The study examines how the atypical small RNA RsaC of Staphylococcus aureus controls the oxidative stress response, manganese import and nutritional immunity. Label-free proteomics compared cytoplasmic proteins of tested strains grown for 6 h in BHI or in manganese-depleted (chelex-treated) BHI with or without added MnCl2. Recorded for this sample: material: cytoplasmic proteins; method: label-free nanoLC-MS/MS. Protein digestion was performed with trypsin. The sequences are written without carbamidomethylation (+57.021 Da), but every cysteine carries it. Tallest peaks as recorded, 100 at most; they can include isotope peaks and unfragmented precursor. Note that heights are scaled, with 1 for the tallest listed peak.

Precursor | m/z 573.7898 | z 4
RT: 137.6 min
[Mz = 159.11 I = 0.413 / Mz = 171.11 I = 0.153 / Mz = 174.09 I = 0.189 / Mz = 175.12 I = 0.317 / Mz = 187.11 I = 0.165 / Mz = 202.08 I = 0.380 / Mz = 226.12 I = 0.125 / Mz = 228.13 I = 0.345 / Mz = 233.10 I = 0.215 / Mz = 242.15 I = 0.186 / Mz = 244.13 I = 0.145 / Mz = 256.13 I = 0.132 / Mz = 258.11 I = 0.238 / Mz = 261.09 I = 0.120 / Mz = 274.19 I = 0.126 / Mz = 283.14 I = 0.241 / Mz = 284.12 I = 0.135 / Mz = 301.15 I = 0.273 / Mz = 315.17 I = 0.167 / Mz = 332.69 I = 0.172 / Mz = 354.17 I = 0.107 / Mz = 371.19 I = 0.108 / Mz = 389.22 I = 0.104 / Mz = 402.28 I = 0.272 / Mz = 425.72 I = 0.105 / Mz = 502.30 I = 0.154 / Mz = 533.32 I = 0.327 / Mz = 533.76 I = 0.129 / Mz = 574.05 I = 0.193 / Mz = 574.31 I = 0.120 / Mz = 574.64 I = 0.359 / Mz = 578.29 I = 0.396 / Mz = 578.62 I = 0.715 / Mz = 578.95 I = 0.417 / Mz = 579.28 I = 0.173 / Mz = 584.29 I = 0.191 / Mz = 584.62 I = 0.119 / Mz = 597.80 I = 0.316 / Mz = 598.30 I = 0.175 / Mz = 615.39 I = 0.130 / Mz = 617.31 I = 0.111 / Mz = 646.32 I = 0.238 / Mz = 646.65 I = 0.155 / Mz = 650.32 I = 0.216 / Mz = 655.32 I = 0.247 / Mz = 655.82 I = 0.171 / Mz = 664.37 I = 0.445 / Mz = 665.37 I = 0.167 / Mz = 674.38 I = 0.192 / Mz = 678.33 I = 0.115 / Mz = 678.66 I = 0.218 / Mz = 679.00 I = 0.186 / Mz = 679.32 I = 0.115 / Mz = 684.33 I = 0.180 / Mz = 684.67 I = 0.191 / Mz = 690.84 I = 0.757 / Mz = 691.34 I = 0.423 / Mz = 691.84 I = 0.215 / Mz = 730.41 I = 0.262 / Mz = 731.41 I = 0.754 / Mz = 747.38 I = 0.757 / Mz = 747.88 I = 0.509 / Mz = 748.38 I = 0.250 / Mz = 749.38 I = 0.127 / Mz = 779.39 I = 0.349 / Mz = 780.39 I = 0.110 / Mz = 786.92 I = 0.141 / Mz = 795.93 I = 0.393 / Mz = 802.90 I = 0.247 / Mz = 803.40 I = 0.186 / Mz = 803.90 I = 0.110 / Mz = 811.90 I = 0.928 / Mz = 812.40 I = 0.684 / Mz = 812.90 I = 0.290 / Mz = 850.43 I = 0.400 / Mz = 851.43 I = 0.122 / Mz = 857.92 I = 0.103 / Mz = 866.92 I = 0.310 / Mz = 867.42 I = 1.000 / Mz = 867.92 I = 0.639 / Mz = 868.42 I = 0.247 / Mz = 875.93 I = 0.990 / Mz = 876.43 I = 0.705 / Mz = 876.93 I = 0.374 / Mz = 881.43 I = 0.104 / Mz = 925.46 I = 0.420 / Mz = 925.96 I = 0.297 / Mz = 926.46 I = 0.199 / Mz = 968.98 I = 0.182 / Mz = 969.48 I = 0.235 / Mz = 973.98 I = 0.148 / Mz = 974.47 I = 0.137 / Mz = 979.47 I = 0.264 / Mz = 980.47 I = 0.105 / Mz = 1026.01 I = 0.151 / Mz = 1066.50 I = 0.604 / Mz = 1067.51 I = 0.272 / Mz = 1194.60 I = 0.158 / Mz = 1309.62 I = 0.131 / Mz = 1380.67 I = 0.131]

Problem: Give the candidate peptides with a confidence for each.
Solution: AGINSVQELADKSEADMMKVR (confidence 99%)

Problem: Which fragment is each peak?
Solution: 159.11 [internal-SV-CO]; 171.11 [internal-GI]; 174.09 [internal-NS-CO]; 175.12 [y1]; 187.11 [internal-SV]; 202.08 [internal-NS]; 228.13 [internal-IN]; 242.15 [b3]; 244.13 [internal-DK]; 258.11 [internal-QE]; 274.19 [y2]; 283.14 [internal-NSV-H2O]; 301.15 [internal-NSV]; 315.17 [internal-INS]; 332.69 [y5++]; 371.19 [internal-QEL]; 402.28 [y3]; 425.72 [y7++]; 533.32 [y4]; 533.76 [y9++]; 584.29 [y15+++]; 584.62 [y15+++ M+1]; 597.80 [y10++]; 598.30 [y10++ M+1]; 617.31 [y16+++]; 646.32 [y17+++]; 646.65 [y17+++ M+1]; 655.32 [y11++]; 655.82 [y11++ M+1]; 664.37 [y5]; 665.37 [y5 M+1]; 684.33 [y18+++]; 684.67 [y18+++ M+1]; 690.84 [y12++]; 691.34 [y12++ M+1]; 691.84 [y12++ M+2]; 747.38 [y13++]; 747.88 [y13++ M+1]; 748.38 [y13++ M+2]; 779.39 [y6]; 780.39 [y6 M+1]; 802.90 [y14-H2O++]; 803.40 [y14-H2O++ M+1]; 803.90 [y14-H2O++ M+2]; 811.90 [y14++]; 812.40 [y14++ M+1]; 812.90 [y14++ M+2]; 850.43 [y7]; 851.43 [y7 M+1]; 866.92 [y15-H2O++]; 867.42 [y15-NH3++]; 867.92 [y15-NH3++ M+1]; 868.42 [y15-NH3++ M+2]; 875.93 [y15++]; 876.43 [y15++ M+1]; 876.93 [y15++ M+2]; 925.46 [y16++]; 925.96 [y16++ M+1]; 926.46 [y16++ M+2]; 968.98 [y17++]; 969.48 [y17++ M+1]; 979.47 [y8]; 980.47 [y8 M+1]; 1026.01 [y18++]; 1066.50 [y9]; 1067.51 [y9 M+1]; 1194.60 [y10]; 1309.62 [y11]; 1380.67 [y12]

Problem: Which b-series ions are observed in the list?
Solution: b3.

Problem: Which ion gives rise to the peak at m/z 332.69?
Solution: m/z 332.69, ion y5++, the last 5 residues (MMKVR), charge 2+.

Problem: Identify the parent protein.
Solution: DNA-directed RNA polymerase subunit alpha (rpoA, P66705), residues 269 to 289.

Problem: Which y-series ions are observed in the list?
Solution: y1, y2, y3, y4, y5, y6, y7, y8, y9, y10, y11, y12, y13, y14, y15, y16, y17 and y18.